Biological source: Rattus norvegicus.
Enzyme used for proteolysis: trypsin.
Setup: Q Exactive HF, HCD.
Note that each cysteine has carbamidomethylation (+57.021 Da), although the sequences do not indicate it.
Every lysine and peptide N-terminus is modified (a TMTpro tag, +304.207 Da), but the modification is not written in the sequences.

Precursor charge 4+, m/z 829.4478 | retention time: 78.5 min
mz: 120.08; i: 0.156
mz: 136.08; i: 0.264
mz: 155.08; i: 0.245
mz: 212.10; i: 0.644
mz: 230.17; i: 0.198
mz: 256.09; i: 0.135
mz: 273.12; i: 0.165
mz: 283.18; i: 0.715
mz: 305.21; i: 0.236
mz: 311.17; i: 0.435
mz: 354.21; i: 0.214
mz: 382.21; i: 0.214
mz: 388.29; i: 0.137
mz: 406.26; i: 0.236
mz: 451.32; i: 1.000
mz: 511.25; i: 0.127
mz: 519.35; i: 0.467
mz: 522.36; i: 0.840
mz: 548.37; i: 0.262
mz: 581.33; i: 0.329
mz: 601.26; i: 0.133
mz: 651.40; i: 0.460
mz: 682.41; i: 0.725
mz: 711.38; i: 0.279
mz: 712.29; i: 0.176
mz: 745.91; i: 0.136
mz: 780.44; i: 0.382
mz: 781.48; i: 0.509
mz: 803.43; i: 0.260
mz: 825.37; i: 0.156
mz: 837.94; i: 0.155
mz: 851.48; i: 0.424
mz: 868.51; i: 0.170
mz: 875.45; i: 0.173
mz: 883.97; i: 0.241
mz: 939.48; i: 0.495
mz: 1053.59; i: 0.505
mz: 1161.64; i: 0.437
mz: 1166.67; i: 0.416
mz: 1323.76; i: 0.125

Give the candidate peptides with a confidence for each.
TIYVSGQIGM[Oxidation]DPSSGQLVPGGVAEEAK - 0.90

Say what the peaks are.
- 451.32: y1
- 522.36: y2
- 651.40: y3
- 780.44: y4
- 851.48: y5
- 1161.64: y9
- 581.33: y9(2+)
- 406.26: b1
- 519.35: b2
- 682.41: b3
- 781.48: b4
- 868.51: b5
- 1053.59: b7
- 1166.67: b8
- 382.21: y4-17(2+)
- 155.08: int(PG)
- 212.10: int(PGG)
- 273.12: int(SGQ)
- 311.17: int(VPGG)
- 511.25: int(PGGVAE)
- 136.08: imm(Y)
- 305.21: intact tag

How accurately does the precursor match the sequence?
Calculated m/z 829.4413 implies an error of +7.8 ppm.

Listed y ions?
y1, y2, y3, y4, y5 and y9.

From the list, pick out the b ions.
b1, b2, b3, b4, b5, b7 and b8.